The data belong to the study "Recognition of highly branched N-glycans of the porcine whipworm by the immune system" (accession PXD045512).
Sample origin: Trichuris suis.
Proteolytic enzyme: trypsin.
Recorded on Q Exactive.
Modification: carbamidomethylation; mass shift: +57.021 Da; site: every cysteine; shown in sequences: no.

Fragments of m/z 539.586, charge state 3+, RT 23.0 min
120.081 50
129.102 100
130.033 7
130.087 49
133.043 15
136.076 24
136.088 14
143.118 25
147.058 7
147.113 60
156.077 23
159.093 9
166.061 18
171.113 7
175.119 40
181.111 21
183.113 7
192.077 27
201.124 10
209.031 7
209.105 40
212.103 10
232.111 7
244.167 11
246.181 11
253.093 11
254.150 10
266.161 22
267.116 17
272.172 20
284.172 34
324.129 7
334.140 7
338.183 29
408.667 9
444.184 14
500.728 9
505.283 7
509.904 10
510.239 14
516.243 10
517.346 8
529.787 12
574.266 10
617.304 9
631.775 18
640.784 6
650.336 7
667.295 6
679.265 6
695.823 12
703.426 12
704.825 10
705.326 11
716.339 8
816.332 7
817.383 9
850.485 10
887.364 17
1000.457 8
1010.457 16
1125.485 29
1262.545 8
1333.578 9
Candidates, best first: {"AHDDRYEIFADHK": "98%"}
Modified residues: none
Molecular formula: C71H101N21O23
Theoretical neutral mass: 1615.7379 Da
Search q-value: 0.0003
From protein: Galectin (M513_05511, A0A085M8P9)
Residues: 95-107
Assignments: y1-H2O at 129.102 | y1 at 147.113 | immonium F at 120.081 | y1-NH3 at 130.087 | b2 at 209.105 | y2 at 284.172 | immonium Y at 136.076 | y2-H2O at 266.161 | a2 at 181.111 | b7 at 887.364 | b7^2 at 444.184 | y11-H2O^2 at 695.823 | y11^2 isotope at 705.326 | b9^2 at 574.266 | y11^2 at 704.825 | b8^2 at 500.728 | b11 at 1333.578 | y5 at 617.304 | b8 at 1000.457 | b3 at 324.129 | internal-FAD at 334.140 | b11^2 at 667.295